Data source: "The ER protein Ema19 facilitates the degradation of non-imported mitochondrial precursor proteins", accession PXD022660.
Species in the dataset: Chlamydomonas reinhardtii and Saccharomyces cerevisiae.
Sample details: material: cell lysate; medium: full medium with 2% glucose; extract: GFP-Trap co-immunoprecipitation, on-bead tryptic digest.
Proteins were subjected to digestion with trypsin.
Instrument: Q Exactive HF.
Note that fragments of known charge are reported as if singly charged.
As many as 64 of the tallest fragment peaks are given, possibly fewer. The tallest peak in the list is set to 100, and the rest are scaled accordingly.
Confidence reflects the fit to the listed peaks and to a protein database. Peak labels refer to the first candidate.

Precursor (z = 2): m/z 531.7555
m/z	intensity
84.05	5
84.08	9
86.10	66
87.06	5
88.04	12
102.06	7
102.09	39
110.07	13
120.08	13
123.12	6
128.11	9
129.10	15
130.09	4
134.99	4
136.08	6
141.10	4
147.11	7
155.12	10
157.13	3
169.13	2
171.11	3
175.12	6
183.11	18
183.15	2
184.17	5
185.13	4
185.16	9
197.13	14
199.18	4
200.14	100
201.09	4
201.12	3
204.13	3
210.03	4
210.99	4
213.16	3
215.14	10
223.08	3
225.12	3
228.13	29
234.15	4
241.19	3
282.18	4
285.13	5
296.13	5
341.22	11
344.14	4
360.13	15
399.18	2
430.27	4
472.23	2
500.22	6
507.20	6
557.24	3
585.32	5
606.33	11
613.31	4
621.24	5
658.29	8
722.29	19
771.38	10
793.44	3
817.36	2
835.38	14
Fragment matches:
  86.10 immonium L/I
  87.06 a1+
  102.06 y1-CH4SO+
  110.07 immonium H
  120.08 immonium F
  197.13 int(LT-H2O)
  200.14 a2+
  215.14 int(LT)
  223.08 y2+
  228.13 b2+
  285.13 int(FH)
  296.13 y3-CH4SO+
  341.22 b3+
  360.13 y3+
  399.18 int(NFH)
  500.22 int(TNFH)
  507.20 y4+
  621.24 y5+
  658.29 y6-CH4SO+
  722.29 y6+
  771.38 y7-CH4SO+
  817.36 y7-H2O+
  835.38 y7+
Shortlist:
* NLLTNFHGM(+15.99) (60%)
* NLLTNFH(+15.99)GM (40%)
The doubt is over which residue is modified.
Measured neutral mass: 1061.496 Da